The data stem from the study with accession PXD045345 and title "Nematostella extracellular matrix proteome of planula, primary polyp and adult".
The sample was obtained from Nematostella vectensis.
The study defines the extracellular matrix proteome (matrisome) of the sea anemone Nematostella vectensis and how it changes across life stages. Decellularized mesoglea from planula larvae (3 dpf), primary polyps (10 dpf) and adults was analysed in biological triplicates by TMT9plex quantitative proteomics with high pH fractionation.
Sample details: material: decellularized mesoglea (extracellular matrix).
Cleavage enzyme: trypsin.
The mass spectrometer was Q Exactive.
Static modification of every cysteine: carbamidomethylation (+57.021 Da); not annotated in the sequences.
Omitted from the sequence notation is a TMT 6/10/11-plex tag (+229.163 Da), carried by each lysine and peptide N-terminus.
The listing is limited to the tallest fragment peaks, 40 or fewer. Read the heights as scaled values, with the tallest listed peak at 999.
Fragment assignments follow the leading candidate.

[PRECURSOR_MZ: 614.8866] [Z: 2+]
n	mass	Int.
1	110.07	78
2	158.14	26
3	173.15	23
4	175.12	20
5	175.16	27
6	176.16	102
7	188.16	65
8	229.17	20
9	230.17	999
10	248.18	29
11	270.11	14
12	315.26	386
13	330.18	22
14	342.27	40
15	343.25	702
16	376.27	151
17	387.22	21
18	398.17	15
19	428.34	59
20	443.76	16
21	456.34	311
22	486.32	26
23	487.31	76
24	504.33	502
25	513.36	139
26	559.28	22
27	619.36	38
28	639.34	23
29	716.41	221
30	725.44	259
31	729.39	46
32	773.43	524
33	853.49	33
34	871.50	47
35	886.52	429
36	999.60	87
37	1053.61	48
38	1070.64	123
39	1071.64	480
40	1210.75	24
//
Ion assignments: 376.27 (y1), 504.33 (y2), 619.36 (y3), 716.41 (y4), 773.43 (y5), 387.22 (y5^2), 886.52 (y6), 443.76 (y6^2), 343.25 (b1), 456.34 (b2), 513.36 (b3), 725.44 (b5), 853.49 (b6), 486.32 (y2-H2O), 487.31 (y2-NH3), 315.26 (a1), 428.34 (a2), 270.11 (int GPD), 398.17 (int GPDQ), 230.17 (tag ion)
Candidate peptides:
1) IIGPDQK (confident, 99%)
Modified residues: only the fixed ones
Backbone bonds with an ion: 6 of 6
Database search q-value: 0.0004
From protein: Transmembrane emp24 domain-containing protein (v1g194562, A7SXK3)
Protein positions: 63-69
Species: Nematostella vectensis
Observed mass: 1227.759 Da